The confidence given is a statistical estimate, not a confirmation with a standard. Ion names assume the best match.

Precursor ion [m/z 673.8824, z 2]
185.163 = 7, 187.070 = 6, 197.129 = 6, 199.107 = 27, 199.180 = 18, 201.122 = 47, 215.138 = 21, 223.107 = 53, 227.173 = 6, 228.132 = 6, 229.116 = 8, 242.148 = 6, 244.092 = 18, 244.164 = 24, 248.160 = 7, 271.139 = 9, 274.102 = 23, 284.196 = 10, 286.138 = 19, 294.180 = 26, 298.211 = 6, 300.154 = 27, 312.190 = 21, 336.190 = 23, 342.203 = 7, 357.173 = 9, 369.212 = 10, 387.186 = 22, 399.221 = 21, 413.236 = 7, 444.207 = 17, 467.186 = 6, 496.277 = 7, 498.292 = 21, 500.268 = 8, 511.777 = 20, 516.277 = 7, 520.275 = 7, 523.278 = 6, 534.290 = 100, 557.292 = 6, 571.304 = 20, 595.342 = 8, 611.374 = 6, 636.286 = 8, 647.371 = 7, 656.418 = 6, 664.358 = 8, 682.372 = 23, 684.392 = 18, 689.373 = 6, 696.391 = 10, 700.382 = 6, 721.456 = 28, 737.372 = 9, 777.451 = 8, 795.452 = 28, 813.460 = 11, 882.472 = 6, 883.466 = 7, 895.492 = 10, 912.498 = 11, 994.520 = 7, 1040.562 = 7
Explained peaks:
y2	223.107
y3	336.190
y5	534.290
y6	647.371
b3	300.154
b4	399.221
b5	498.292
b7	700.382
b8	813.460
y5-H2O	516.277
b7-H2O	682.372
b8-H2O	795.452
int(GEV)	286.138
int(TIP-H2O)	294.180
int(TIP)	312.190
int(PTIG)	369.212
int(TTIP)	413.236
Best match: LGEVVTTIPTIGF (prob. 0.99)
Formula: C63H103N13O19
Calculated monoisotopic mass: 1345.7493 Da
Error: +0.7 ppm
Share of listed intensity explained: 43%
Protein match: ADP-ribosylation factor (Arf1, B7FR50)
Protein positions: 39-51
Species: Phaeodactylum tricornutum

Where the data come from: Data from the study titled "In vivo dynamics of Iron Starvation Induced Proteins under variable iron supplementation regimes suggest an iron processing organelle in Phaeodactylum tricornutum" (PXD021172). Material from Phaeodactylum tricornutum was analysed. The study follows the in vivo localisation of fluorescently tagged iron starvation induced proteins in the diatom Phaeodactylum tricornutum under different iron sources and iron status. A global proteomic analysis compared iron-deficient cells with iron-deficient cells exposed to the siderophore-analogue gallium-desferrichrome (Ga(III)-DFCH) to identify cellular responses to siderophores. Conditions of this sample: material: cells. The protein sample was treated with trypsin for digestion. The instrument was Q Exactive Plus.